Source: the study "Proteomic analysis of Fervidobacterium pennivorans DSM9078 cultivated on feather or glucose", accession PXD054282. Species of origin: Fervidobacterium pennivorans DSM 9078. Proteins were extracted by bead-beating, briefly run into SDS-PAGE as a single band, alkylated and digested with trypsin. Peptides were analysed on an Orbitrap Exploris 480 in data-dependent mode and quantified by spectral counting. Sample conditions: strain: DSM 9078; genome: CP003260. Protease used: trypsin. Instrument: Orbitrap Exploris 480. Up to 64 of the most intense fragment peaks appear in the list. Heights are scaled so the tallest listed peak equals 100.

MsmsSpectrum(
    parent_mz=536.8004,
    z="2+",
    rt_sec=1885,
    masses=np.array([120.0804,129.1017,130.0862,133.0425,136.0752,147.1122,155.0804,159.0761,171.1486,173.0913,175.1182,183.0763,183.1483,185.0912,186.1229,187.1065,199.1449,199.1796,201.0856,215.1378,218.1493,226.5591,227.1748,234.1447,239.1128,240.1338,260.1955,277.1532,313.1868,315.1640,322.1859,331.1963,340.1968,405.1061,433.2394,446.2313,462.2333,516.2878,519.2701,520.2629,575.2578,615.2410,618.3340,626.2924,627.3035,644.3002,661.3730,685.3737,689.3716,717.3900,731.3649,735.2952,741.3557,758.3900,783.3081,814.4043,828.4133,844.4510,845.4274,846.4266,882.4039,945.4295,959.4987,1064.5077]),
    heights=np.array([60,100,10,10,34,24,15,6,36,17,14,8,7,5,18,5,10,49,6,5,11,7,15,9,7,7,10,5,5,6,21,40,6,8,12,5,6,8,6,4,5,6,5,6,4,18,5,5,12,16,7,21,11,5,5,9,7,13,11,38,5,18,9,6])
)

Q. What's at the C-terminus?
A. Residue: lysine (K).

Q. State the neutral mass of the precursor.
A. The calculation (m/z − 1.00728) × 2 returns 1071.586 Da.

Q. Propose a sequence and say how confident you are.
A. LLEGNISQAK 0.90

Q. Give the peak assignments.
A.
- 129.1017: y1-H2O
- 130.0862: y1-NH3
- 147.1122: y1
- 199.1796: a2
- 218.1493: y2
- 227.1748: b2
- 315.1640: NIS internal
- 433.2394: y4
- 717.3900: y7
- 828.4133: y8-H2O
- 846.4266: y8